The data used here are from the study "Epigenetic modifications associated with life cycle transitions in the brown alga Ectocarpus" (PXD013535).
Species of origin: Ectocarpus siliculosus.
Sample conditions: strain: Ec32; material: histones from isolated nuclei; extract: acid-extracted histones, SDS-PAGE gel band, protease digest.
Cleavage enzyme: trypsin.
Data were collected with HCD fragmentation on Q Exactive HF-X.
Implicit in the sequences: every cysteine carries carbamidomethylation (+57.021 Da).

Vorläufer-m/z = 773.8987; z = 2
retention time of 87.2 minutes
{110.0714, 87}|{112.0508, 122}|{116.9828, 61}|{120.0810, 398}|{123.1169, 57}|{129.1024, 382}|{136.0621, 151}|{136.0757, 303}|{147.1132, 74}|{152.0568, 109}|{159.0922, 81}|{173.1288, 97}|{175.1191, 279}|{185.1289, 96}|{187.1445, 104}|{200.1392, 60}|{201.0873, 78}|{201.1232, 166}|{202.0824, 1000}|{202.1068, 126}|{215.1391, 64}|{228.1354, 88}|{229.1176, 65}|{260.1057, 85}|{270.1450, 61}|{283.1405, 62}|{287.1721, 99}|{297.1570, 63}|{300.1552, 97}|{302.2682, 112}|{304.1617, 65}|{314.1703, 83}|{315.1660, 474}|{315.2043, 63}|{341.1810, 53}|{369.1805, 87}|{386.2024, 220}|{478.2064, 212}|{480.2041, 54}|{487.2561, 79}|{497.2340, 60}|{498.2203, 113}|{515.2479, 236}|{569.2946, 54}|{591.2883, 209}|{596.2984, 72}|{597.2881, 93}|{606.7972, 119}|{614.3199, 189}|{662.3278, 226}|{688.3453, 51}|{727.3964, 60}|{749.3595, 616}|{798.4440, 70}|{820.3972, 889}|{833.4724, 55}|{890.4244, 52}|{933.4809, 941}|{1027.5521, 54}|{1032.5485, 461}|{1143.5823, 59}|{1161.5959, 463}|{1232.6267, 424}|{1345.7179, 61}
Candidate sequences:
1. SNIAEVLASALCER(me) (50%)
2. SNIAEVLASALCE(me)R (45%)
Same sequence; the site is what is uncertain.
Protein match: Uncharacterized protein (Esi_0013_0050, D8LE73) | Observed mass: 1545.783 Da
Peaks accounted for, assuming the first: 185.1289 IA internal; 200.1392 NI-28 internal; 201.0873 AE internal; 201.1232 EV-28 internal; 202.0824 b2; 228.1354 NI internal; 229.1176 EV internal; 287.1721 a3; 297.1570 b3-18; 300.1552 AEV internal; 314.1703 IAE internal; 315.1660 b3; 369.1805 b4-17; 386.2024 b4; 478.2064 y3; 497.2340 b5-18; 498.2203 b5-17; 515.2479 b5; 591.2883 y4; 596.2984 b6-18; 597.2881 b6-17; 614.3199 b6; 662.3278 y5; 727.3964 b7; 749.3595 y6; 820.3972 y7; 933.4809 y8; 1032.5485 y9; 1143.5823 y10-18; 1161.5959 y10; 1232.6267 y11; 1345.7179 y12